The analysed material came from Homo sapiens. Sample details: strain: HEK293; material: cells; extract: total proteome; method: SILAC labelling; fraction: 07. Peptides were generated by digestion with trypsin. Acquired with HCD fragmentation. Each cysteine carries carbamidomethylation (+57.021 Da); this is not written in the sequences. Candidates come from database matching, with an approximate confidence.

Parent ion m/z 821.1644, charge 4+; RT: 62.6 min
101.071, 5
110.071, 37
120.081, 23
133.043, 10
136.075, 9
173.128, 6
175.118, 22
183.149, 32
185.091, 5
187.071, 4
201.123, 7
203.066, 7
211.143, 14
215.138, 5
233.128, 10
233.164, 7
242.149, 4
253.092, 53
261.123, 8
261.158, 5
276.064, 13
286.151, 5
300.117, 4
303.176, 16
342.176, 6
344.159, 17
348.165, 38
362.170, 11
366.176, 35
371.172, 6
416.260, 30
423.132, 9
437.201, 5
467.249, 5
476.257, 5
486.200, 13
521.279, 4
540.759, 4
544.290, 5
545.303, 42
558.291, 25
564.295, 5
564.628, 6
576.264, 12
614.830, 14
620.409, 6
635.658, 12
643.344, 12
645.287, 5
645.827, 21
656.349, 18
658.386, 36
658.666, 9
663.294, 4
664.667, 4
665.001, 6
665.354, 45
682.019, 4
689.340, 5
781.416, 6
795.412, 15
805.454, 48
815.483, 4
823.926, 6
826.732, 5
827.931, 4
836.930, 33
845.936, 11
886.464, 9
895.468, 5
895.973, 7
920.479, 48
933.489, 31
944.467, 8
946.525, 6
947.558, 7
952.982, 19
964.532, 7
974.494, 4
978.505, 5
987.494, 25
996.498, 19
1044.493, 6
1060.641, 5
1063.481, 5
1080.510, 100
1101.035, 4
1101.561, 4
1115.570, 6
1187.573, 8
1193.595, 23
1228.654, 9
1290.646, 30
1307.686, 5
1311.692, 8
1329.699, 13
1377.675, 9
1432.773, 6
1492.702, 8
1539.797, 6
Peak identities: y1 +R 175.118, y2 +Q 303.176, y3 +L 416.260, y4 +E 545.303, y5 +L 658.386, y6 +F 805.454, y7 +D 920.479, y8 +C 1080.510, y8++ 540.759, y9 +I 1193.595, y10 +P 1290.646, y10++ 645.827, y11 +S 1377.675, y11++ 689.340, y12 +D 1492.702, b2 +HD 253.092, b3 +L 366.176, b8 978.505, b9 +H 1115.570, b9++ 558.291, b10 +L 1228.654, b10++ 614.830, b11 +T 1329.699, b11++ 665.354, b12+++ +P 476.257, b13++ +Y 795.412, b14++ +T 845.936, b14+++ 564.295, b15++ +V 895.468, b16++ +D 952.982, b16+++ 635.658, b17++ +S 996.498, b17+++ 664.667, b19++ +PI 1101.561, y2-NH3 286.151, y8-NH3 1063.481, b3-H2O 348.165, b11-H2O 1311.692, b11-H2O++ 656.349, b14-H2O++ 836.930, b15-H2O++ 886.464, b16-NH3++ 944.467, b17-H2O++ 987.494, int(TV-CO) 173.128, int(LP-CO) 183.149, int(SP) 185.091, int(TV) 201.123, int(DS) 203.066, int(LP) 211.143, int(LT) 215.138, int(PY-CO) 233.128, int(FL-CO) 233.164, int(LQ) 242.149, int(PY) 261.123, int(FL) 261.158, int(CD) 276.064, int(DSP) 300.117, int(TPY-H2O) 344.159, int(TPY) 362.170, int(PIC) 371.172, int(CDF) 423.132, int(PICD) 486.200, int(PYTVD) 576.264, int(PYTVDS) 663.294, imm(Q) 101.071, imm(H) 110.071, imm(F) 120.081, imm(C(cam)) 133.043, imm(Y) 136.075, b14+++ isotope 564.628, b17+++ isotope 665.001, b15++ isotope 895.973
Peptide: HDLPPYRVHLTPYTVDSPICDFLELQR
Confidence: high
Elemental formula: C149H225N39O43S | Calculated monoisotopic mass: 3280.6339 Da | Cleavages seen: 21 of 26 | From protein: Cell cycle and apoptosis regulator protein 2 (CCAR2, Q8N163)